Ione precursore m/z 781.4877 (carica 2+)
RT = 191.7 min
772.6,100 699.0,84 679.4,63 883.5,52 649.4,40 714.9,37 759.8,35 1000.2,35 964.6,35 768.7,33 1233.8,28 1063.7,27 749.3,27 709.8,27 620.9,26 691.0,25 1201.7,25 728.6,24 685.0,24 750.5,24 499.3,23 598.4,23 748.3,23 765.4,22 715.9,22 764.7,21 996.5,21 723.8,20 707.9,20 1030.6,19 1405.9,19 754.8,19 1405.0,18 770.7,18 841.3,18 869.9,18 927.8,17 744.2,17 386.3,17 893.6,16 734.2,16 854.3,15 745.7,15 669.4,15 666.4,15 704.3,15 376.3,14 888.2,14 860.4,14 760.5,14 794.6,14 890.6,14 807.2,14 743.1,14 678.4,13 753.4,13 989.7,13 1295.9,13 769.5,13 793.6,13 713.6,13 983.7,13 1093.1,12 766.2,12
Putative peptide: [+229.1629]-VGLVAVDK[+229.1629]GVF (prob. 99%)
Modified residues: a TMT 6/10/11-plex tag on the N-terminus and a TMT 6/10/11-plex tag on K8
Formula: C68[13C]8H126N14[15N]2O18
Theoretical neutral mass: 1560.9645 Da
Precursor error: -2.3 ppm
Intensity explained: 39%
Cleavages seen: 9 of 10
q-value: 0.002
Precursor neutral mass: 1560.961 Da
Identified fragments:
- prec-H2O(2+), 772.6
- b10(2+), 699.0
- y4, 679.4
- b7, 883.5
- b9(2+), 649.4
- y7, 964.6
- b6, 768.7
- y10, 1233.8
- y8, 1063.7
- b3, 499.3
- b4, 598.4
- b2, 386.3
- y6, 893.6
- b5, 669.4
- y5, 794.6
- b6 iso1, 769.5

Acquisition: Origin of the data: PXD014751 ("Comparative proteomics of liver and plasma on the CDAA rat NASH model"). The sample was sourced from Rattus norvegicus. Proteins were proteolysed with trypsin. The measurements used Orbitrap Fusion Lumos as the mass spectrometer and CID for fragmentation. Expect fragment mass errors of up to 0.5 m/z.